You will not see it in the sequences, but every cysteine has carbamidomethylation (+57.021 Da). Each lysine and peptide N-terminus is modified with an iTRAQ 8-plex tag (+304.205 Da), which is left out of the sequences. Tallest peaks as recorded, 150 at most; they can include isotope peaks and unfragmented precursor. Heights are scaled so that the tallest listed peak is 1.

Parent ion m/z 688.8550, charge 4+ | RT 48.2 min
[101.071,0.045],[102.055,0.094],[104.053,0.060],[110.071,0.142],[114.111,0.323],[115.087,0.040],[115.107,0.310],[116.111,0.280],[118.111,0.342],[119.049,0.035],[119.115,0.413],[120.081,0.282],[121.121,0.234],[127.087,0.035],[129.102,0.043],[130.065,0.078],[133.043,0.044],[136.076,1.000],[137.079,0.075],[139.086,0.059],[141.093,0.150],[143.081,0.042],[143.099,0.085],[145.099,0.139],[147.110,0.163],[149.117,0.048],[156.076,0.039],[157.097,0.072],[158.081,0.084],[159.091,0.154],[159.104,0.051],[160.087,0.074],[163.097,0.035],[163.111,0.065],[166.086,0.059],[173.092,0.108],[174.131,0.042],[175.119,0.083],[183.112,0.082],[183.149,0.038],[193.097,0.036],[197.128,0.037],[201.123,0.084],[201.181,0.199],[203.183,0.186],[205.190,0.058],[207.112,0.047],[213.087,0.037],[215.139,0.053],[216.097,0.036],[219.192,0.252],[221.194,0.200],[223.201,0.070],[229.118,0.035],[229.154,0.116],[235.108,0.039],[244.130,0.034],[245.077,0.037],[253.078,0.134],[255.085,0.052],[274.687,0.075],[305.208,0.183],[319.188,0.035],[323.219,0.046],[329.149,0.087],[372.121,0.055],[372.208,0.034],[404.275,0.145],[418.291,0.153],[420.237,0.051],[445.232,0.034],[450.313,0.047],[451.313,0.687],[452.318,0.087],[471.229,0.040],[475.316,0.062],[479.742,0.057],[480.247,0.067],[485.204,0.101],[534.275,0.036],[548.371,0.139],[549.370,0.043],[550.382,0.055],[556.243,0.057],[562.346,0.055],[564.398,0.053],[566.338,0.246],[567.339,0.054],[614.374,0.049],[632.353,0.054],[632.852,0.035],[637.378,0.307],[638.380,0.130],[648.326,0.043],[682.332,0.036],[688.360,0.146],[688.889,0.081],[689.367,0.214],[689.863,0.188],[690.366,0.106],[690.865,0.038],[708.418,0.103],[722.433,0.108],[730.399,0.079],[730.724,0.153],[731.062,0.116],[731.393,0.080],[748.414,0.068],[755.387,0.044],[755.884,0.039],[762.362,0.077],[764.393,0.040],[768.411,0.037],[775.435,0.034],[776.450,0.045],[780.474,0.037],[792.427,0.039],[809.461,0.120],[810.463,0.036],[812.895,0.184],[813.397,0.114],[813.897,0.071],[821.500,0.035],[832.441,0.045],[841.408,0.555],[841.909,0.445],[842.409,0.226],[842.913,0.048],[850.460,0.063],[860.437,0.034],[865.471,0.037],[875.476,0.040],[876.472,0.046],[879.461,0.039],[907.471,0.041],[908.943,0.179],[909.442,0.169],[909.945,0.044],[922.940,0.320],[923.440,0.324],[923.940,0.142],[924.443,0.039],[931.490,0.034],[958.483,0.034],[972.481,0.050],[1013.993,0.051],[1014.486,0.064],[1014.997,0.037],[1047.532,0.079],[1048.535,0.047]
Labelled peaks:
451.31: y1 +K
566.34: y2 +D
637.38: y3 +A
319.19: y3²⁺
708.42: y4 +A
809.46: y5 +T
418.29: b1 +L
865.47: b5
632.35: b8²⁺ +RLE
755.39: b10²⁺ +DM
812.90: b11²⁺ +D
841.41: b12²⁺ +G
922.94: b13²⁺ +Y
972.48: b14²⁺ +V
792.43: y5-NH3
1013.99: b15-H2O²⁺
244.13: int(TAA)
102.06: E immonium
104.05: M immonium
136.08: Y immonium
114.11: tag reporter
115.11: tag reporter
116.11: tag reporter
118.11: tag reporter
119.12: tag reporter
121.12: tag reporter
137.08: Y immonium M+1
452.32: y1 M+1
567.34: y2 M+1
632.85: b8²⁺ M+1
638.38: y3 M+1
755.88: b10²⁺ M+1
810.46: y5 M+1
813.40: b11²⁺ M+1
813.90: b11²⁺ M+2
841.91: b12²⁺ M+1
842.41: b12²⁺ M+2
842.91: b12²⁺ M+3
923.44: b13²⁺ M+1
923.94: b13²⁺ M+2
924.44: b13²⁺ M+3
1014.49: b15-H2O²⁺ M+1
1015.00: b15-H2O²⁺ M+2
Matches:
1. LFNADRLEDMDGYVTAADK, probability 0.99
PTMs: only the fixed ones; Bond coverage: 12 of 18; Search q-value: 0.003; Protein match: Peptidase M60 domain-containing protein (C7M84_018882, A0A423SG64); Neutral mass: 2751.391 Da; Specificity: one end was not made by the enzyme; Stretches of unproven order: F2-D5, R6-E8, D9-M10

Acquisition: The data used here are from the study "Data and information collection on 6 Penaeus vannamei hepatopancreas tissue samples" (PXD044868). In terms of species, the sample is from Penaeus vannamei. Sample details: material: hepatopancreas; treatment: white spot syndrome virus infection; time: 12 h post infection. enzyme=trypsin. MS used: Q Exactive HF.